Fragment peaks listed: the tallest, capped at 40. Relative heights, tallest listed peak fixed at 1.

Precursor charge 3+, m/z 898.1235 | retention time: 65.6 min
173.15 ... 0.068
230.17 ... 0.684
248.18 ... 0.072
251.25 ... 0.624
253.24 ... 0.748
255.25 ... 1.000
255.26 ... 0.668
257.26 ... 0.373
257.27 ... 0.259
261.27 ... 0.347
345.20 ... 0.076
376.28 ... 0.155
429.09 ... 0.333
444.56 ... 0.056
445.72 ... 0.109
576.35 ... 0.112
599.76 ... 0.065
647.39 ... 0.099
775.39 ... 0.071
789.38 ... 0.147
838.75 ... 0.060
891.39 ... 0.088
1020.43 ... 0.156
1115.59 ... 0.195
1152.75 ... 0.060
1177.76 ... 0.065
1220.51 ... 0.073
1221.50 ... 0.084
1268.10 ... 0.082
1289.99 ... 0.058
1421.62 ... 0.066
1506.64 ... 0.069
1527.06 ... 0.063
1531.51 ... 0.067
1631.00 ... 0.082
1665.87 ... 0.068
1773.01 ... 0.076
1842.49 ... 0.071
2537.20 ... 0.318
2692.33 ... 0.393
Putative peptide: (+229.16)-N(+0.98)GSGSEEEAEK(+229.16)PEQNAAEK(+229.16)
Confidence: fairly high, 90%
PTMs: a TMT 6/10/11-plex tag on the N-terminus, deamidation on N1, a TMT 6/10/11-plex tag on K11 and a TMT 6/10/11-plex tag on K19; Elemental formula: C103[13C]12H185N26[15N]3O44; Monoisotopic mass: 2691.3444 Da; Mass error: +1.6 ppm; Matched intensity: 22%; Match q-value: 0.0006; Precursor neutral mass: 2691.349 Da
Matched peaks:
173.15 ... 0.068 = ?
230.17 ... 0.684 = tag ion
248.18 ... 0.072 = ?
251.25 ... 0.624 = ?
253.24 ... 0.748 = ?
255.25 ... 1.000 = ?
255.26 ... 0.668 = ?
257.26 ... 0.373 = ?
257.27 ... 0.259 = ?
261.27 ... 0.347 = ?
345.20 ... 0.076 = b1
376.28 ... 0.155 = y1
429.09 ... 0.333 = ?
444.56 ... 0.056 = ?
445.72 ... 0.109 = ?
576.35 ... 0.112 = y3
599.76 ... 0.065 = ?
647.39 ... 0.099 = y4
775.39 ... 0.071 = ?
789.38 ... 0.147 = b11++
838.75 ... 0.060 = ?
891.39 ... 0.088 = b7
1020.43 ... 0.156 = b8
1115.59 ... 0.195 = y8
1152.75 ... 0.060 = ?
1177.76 ... 0.065 = ?
1220.51 ... 0.073 = b10
1221.50 ... 0.084 = ?
1268.10 ... 0.082 = ?
1289.99 ... 0.058 = ?
1421.62 ... 0.066 = ?
1506.64 ... 0.069 = ?
1527.06 ... 0.063 = ?
1531.51 ... 0.067 = ?
1631.00 ... 0.082 = ?
1665.87 ... 0.068 = ?
1773.01 ... 0.076 = ?
1842.49 ... 0.071 = ?
2537.20 ... 0.318 = ?
2692.33 ... 0.393 = ?

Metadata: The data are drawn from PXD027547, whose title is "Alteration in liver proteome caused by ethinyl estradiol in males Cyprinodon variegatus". Sample origin: Cyprinodon variegatus. Sample details: run type: fraction series; material: liver; sex: male; TMT mix: 5 ethinyl estradiol 100 ng/L pools and 5 solvent control (DMSO) pools; time: 7 days exposure. Digestion was done with trypsin. Mass spectrometer: LTQ Orbitrap Elite.